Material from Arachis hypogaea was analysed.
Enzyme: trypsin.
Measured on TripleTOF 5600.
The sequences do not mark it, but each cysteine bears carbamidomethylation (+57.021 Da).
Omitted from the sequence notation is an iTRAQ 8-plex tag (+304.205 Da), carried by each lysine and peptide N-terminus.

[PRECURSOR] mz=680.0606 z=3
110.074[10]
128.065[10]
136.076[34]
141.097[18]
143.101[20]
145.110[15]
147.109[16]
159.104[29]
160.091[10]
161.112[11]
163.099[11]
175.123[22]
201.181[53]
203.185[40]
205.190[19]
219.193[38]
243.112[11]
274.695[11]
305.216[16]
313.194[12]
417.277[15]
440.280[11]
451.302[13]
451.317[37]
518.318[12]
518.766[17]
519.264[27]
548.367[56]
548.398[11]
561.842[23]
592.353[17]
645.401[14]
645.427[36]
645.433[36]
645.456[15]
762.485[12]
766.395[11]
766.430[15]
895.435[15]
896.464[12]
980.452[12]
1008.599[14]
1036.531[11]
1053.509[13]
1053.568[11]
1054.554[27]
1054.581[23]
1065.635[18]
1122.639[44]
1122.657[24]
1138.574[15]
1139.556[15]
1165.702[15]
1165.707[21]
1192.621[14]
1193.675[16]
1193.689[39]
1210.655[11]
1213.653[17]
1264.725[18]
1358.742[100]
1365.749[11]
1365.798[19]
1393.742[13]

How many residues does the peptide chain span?
It has 14 residues.

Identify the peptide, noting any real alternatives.
1. RLTSVFGGAAEPPK [99%]

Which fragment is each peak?
m/z 451.317: y1
m/z 548.367: y2
m/z 561.842: b8^2
m/z 645.427: y3
m/z 762.485: b4
m/z 1008.599: b6
m/z 1065.635: b7
m/z 1122.657: b8
m/z 1165.702: a9
m/z 1193.689: b9
m/z 1264.725: b10

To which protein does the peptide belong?
Phosphoribulokinase (Ahy_Scaffold1g107368, A0A444WVJ5), residues 84 to 97.